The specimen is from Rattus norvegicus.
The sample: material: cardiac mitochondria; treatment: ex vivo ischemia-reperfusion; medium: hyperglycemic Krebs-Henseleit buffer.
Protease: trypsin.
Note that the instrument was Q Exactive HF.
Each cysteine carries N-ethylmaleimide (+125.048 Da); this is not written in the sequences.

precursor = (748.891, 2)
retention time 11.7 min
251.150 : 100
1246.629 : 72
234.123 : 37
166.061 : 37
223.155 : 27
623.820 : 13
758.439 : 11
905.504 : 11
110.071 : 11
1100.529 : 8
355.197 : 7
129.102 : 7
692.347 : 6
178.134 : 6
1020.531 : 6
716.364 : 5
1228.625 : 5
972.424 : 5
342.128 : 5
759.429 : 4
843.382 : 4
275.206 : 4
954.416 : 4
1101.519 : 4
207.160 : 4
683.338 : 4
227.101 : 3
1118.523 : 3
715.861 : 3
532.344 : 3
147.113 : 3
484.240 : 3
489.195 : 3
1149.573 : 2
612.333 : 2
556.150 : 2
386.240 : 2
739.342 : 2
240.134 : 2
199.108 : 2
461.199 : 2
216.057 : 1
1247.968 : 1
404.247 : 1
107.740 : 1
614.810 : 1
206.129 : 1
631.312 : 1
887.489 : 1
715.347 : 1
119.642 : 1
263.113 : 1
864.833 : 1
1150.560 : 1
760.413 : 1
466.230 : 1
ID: LHPEDFPEKEKK
Posterior probability: 99%
Chemical formula: C68H105N17O21
Bond coverage: 10 of 11
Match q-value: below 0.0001
From protein: NADH dehydrogenase [ubiquinone] 1 subunit C2 (Ndufc2, A6I691)
Residues: 96-107
Taxon: Rattus norvegicus
Labelled peaks: 147.113 is y1 +K; 275.206 is y2 +K; 404.247 is y3 +E; 532.344 is y4 +K; 758.439 is y6 +PE; 905.504 is y7 +F; 1020.531 is y8 +D; 1149.573 is y9 +E; 1246.629 is y10 +P; 623.820 is y10²⁺; 692.347 is y11²⁺ +H; 251.150 is b2 +LH; 739.342 is b6; 129.102 is y1-H2O; 386.240 is y3-H2O; 887.489 is y7-H2O; 1228.625 is y10-H2O; 614.810 is y10-H2O²⁺; 683.338 is y11-H2O²⁺; 223.155 is a2; 199.108 is int(PE-CO); 227.101 is int(PE); 342.128 is int(PED); 355.197 is int(PEK); 484.240 is int(PEKE); 489.195 is int(PEDF); 612.333 is int(PEKEK); 110.071 is immonium H